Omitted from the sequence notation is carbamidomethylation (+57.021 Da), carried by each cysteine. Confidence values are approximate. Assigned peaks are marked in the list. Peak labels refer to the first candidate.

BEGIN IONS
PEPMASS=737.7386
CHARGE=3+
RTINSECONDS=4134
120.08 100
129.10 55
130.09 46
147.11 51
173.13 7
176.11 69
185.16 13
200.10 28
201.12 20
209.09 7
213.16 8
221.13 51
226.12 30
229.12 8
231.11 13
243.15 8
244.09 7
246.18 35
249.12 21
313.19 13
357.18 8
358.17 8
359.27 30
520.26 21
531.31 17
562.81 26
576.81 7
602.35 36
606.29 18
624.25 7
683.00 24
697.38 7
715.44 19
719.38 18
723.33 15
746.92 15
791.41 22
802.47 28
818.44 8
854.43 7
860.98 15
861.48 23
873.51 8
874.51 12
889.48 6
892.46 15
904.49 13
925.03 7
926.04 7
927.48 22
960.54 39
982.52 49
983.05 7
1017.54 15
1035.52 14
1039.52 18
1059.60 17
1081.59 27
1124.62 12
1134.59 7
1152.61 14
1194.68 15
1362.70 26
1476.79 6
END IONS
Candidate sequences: none found

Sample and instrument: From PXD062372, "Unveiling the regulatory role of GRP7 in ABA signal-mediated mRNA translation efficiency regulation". The sample is from Arabidopsis thaliana. The sample: material: seedlings, 3 days old; strain: Col-0; genotype: pACTIN2::FLAG-eL18y transgenic; extract: anti-FLAG immunoprecipitate; method: in-gel digest, nanoLC-MS/MS Q Exactive. The proteins underwent trypsin digestion. Fragment ions were generated by HCD.